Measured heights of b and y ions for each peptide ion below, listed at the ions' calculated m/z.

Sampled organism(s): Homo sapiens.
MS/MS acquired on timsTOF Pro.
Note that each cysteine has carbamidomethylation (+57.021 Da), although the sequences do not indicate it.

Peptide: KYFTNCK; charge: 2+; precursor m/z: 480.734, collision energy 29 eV
(307.14,963) [y2]
(421.19,999) [y3]
(522.23,595) [y4]
(540.28,190) [b4]
(654.32,392) [b5]
(669.30,491) [y5]
(814.36,448) [b6]
(832.37,424) [y6]

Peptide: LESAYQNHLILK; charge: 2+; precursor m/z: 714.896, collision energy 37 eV
(260.20,810) [y2]
(330.17,549) [b3]
(401.20,828) [b4]
(623.42,612) [y5]
(737.47,927) [y6]
(865.53,999) [y7]
(943.43,459) [b8]
(1028.59,423) [y8]
(1056.51,297) [b9]
(1099.63,351) [y9]
(1169.59,612) [b10]
(1186.66,405) [y10]
(1282.68,783) [b11]

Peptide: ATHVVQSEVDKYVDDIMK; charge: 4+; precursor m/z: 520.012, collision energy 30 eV
(310.15,442) [b3]
(311.15,694) [y5 2+]
(391.24,633) [y3]
(409.22,564) [b4]
(506.26,816) [y8 2+]
(506.26,618) [y4]
(508.29,663) [b5]
(563.78,999) [y9 2+]
(621.29,808) [y5]
(636.35,336) [b6]
(720.36,435) [y6]
(721.35,595) [y12 2+]
(723.38,221) [b7]
(785.38,198) [y13 2+]
(883.42,343) [y7]
(884.45,76) [y15 2+]
(1011.52,618) [y8]
(1126.54,313) [y9]
(1225.61,282) [y10]

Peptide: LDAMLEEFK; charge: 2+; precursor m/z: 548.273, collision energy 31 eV
(552.27,999) [y4]
(665.35,84) [y5]
(796.39,896) [y6]
(867.43,541) [y7]
(982.46,625) [y8]

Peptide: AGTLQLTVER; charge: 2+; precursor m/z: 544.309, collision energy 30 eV
(343.20,610) [b4]
(504.28,852) [y4]
(617.36,768) [y5]
(745.42,894) [y6]
(858.50,442) [y7]
(959.55,999) [y8]

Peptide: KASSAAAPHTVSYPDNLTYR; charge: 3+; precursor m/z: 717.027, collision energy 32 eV
(374.20,486) [b4]
(411.22,825) [b9 2+]
(439.72,493) [y7 2+]
(461.74,520) [b10 2+]
(511.27,69) [b11 2+]
(554.79,611) [b12 2+]
(614.30,999) [y10 2+]
(636.32,694) [b13 2+]
(684.37,597) [b8]
(781.88,611) [y13 2+]
(852.92,916) [y15 2+]
(878.44,728) [y7]
(975.47,611) [y18 2+]
(1010.99,402) [y19 2+]

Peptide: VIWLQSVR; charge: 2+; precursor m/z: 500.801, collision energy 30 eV
(361.22,323) [y3]
(489.28,240) [y4]
(602.36,779) [y5]
(727.41,203) [b6]
(788.44,999) [y6]
(901.53,365) [y7]

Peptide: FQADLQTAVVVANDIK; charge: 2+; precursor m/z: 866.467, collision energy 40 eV
(462.20,856) [b4]
(560.30,662) [y5]
(659.37,999) [y6]
(703.34,846) [b6]
(758.44,846) [y7]
(928.55,866) [y9]
(1029.59,560) [y10]
(1073.56,449) [b10]
(1172.63,897) [b11]

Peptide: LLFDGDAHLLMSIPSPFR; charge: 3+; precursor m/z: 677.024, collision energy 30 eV
(302.17,360) [y5 2+]
(374.24,223) [b3]
(419.24,275) [y3]
(506.27,396) [y4]
(603.32,999) [y5]
(613.82,62) [b11 2+]
(649.36,200) [y11 2+]
(657.33,406) [b12 2+]
(716.41,246) [y6]
(770.90,308) [y14 2+]
(803.44,213) [y7]
(828.41,239) [y15 2+]
(869.42,364) [b8]
(901.95,613) [y16 2+]
(934.48,511) [y8]
(958.49,452) [y17 2+]
(982.50,229) [b9]
(1047.57,187) [y9]
(1160.65,160) [y10]
(1297.71,92) [y11]
(1313.66,203) [b12]